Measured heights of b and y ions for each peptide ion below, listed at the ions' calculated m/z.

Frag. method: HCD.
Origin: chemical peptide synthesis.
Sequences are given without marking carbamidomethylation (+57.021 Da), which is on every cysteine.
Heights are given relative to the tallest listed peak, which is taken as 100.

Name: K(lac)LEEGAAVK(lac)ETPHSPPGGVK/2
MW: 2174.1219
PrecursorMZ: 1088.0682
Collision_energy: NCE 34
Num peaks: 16
147.1128 14 y1
314.2074 33 b2
443.2500 57 b3
554.3297 100 y6
629.3141 23 b5
641.3617 39 y7
771.3883 18 b7
778.4206 11 y8
875.4734 42 y9
976.5211 19 y10
1070.5729 65 b9
1105.5636 22 y11
1305.6797 58 y12
1404.7482 40 y13
1475.7853 21 y14
1603.8439 20 y16

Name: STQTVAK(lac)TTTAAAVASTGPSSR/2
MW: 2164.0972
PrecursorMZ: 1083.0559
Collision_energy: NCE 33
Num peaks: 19
175.1190 9 y1
317.1456 7 b3
418.1932 13 b4
503.2572 19 y5
588.2988 8 b6
588.3044 8 y13^2
604.3049 7 y6
691.3369 23 y7
762.3741 43 y8
861.4424 28 y9
932.4796 28 y10
1003.5167 41 y11
1074.5538 39 y12
1175.6014 46 y13
1276.6492 54 y14
1377.6969 100 y15
1577.8130 45 y16
1648.8501 76 y17
1747.9185 17 y18

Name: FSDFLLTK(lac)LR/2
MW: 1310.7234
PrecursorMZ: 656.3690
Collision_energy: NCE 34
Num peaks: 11
175.1190 100 y1
235.1077 11 b2
288.2030 46 y2
350.1347 19 b3
589.3668 25 y4
702.4509 41 y5
723.3712 6 b6
815.5349 22 y6
962.6033 13 y7
1077.6302 10 y8
1164.6624 10 y9

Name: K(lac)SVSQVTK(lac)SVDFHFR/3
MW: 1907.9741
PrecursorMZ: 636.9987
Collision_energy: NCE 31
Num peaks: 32
175.1190 42 y1
230.1268 25 y3^2
288.1554 60 b2
303.6610 4 y4^2
322.1874 33 y2
361.1745 14 y5^2
387.2238 46 b3
401.7189 7 b7^2
410.7086 8 y6^2
454.2247 4 y7^2
459.2463 20 y3
474.2558 7 b4
501.7769 2 b8^2
554.2827 13 y8^2
602.3144 32 b5
604.8066 25 y9^2
606.3147 40 y4
654.3408 7 y10^2
701.3828 17 b6
721.3416 75 y5
761.8860 24 y12^2
794.4043 2 b13^2
802.4305 10 b7
820.4100 42 y6
854.9363 14 y14^2
907.4421 100 y7
1089.5786 4 b9
1107.5582 46 y8
1188.6471 1 b10
1208.6058 61 y9
1307.6743 11 y10
1522.7649 1 y12

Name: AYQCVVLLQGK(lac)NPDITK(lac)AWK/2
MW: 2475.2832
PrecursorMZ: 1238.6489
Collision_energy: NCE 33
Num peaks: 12
147.1128 34 y1
235.1077 27 b2
333.1921 33 y2
363.1663 44 b3
404.2292 36 y3
604.3453 51 y4
705.3930 93 y5
818.4771 41 y6
1030.5568 100 y8
1144.5997 49 y9
1401.7373 56 y11
1529.7958 19 y12

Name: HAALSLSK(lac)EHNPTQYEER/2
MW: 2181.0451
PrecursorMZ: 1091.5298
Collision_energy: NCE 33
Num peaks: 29
175.1190 29 y1
209.1033 78 b2
280.1404 55 b3
304.1616 24 y2
393.2245 43 b4
433.2041 8 y3
480.2565 22 b5
593.3406 13 b6
596.2675 11 y4
680.3726 9 b7
825.3737 8 y6
880.4887 7 b8
895.4212 8 y14^2
922.4265 100 y7
951.9633 8 y15^2
987.4818 14 y16^2
1009.5313 32 b9
1023.0004 12 y17^2
1036.4694 52 y8
1146.5902 11 b10
1173.5283 69 y9
1260.6332 31 b11
1302.5709 32 y10
1502.6870 24 y11
1589.7190 36 y12
1702.8031 19 y13
1789.8351 24 y14
1902.9192 10 y15
1973.9563 11 y16

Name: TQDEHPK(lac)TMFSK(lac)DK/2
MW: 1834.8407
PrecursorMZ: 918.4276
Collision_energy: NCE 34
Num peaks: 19
147.1128 18 y1
230.1135 32 b2
262.1397 27 y2
345.1405 11 b3
462.2558 7 y3
474.1831 10 b4
549.2878 21 y4
611.2420 45 b5
613.3103 8 y9^2
681.8397 6 y10^2
696.3563 9 y5
803.8745 6 y12^2
827.3968 15 y6
908.4108 7 b7
928.4445 21 y7
1140.4990 8 b9
1225.6133 100 y9
1287.5674 8 b10
1362.6722 9 y10

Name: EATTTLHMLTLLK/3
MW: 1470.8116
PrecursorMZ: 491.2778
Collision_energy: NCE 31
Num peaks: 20
147.1128 85 y1
187.1441 25 y3^2
201.0870 19 b2
260.1969 33 y2
294.2100 1 y5^2
359.7302 1 y6^2
373.2809 10 y3
428.2597 100 y7^2
474.3286 27 y4
484.8017 40 y8^2
535.3256 68 y9^2
585.8494 71 y10^2
587.4127 30 y5
636.3732 31 y11^2
671.8918 3 y12^2
718.4532 52 y6
855.5121 41 y7
968.5961 9 y8
1069.6438 5 y9
1170.6915 1 y10

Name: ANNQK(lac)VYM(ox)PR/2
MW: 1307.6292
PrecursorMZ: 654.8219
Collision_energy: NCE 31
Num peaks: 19
175.1190 52 y1
186.0873 48 b2
272.1717 96 y2
300.1302 35 b3
419.2071 43 y3
428.1888 21 b4
441.2311 10 y6^2
445.7220 6 b7^2
505.2604 5 y7^2
582.2704 73 y4
619.3033 4 y9^2
628.3049 33 b5
681.3389 100 y5
727.3734 7 b6
881.4550 62 y6
1009.5135 22 y7
1037.4720 5 b8
1123.5564 27 y8
1134.5248 1 b9

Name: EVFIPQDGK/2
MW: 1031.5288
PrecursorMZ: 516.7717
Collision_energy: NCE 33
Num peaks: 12
147.1128 8 y1
204.1343 4 y2
229.1183 17 b2
272.6399 3 y5^2
319.1612 15 y3
329.1819 1 y6^2
376.1867 7 b3
447.2198 4 y4
544.2725 100 y5
657.3566 9 y6
804.4250 10 y7
903.4935 1 y8